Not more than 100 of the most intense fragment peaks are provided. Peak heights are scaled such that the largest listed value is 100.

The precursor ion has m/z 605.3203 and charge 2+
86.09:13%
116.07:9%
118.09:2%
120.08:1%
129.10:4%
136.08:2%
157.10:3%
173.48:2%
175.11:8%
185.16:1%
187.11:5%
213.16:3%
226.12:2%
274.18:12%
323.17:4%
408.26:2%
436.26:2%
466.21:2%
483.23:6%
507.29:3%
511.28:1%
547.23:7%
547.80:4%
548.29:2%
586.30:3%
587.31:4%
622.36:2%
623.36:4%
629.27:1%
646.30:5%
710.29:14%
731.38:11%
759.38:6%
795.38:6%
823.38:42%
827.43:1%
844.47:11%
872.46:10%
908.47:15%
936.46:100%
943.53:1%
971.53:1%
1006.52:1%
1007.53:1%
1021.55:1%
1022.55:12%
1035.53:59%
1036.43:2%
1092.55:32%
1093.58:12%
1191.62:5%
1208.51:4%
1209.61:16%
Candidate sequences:
- RAM(ox)GDYLIVGV	very high
PTMs: oxidation on M3
Chemical formula: C53H88N14O16S
Precursor error: +3.1 ppm
Source protein: Ethanolamine-phosphate cytidylyltransferase (PCYT2, Q99447)
Location: 46-56
Observed mass: 1208.626 Da
Peak annotations:
86.09 immonium L/I
118.09 y1
136.08 immonium Y
157.10 y2-H2O
175.11 y2
274.18 y3
483.23 b5-CH4SO
547.23 b5
646.30 b6-CH4SO
710.29 b6
759.38 b7-CH4SO
795.38 a7
823.38 b7
872.46 b8-CH4SO
936.46 b8
971.53 b9-CH4SO
1007.53 a9
1035.53 b9
1092.55 b10
Probably co-isolated: VLMNQPPQIAP, 2+, precursor 604.33. Ions: y1 116.07, y2 187.11, b2 213.16, b5 586.30, y6 622.36, b8 908.47, b9 1021.55

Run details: Taxonomy: Homo sapiens. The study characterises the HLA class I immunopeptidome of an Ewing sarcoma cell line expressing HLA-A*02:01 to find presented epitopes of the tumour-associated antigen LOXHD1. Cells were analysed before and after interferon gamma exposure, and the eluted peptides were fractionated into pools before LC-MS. HLA-I complexes from SK-N-MC/HLA-A*02:01 cells were immunoprecipitated (bb7.2 then w6/32) and acid-eluted. Peptides were fractionated on monolithic C18 RP-HPLC into pools, then analysed label-free on an Orbitrap Fusion. Conditions of this sample: run type: fraction series; strain: SK-N-MC expressing HLA-A*02:01; material: cells; health: Ewing sarcoma; treatment: untreated; extract: HLA class I peptides (bb7.2 immunoprecipitation); fraction: 8. Keep in mind that nobody digested this sample with a protease before measuring it. The mass spectrometer was Orbitrap Fusion.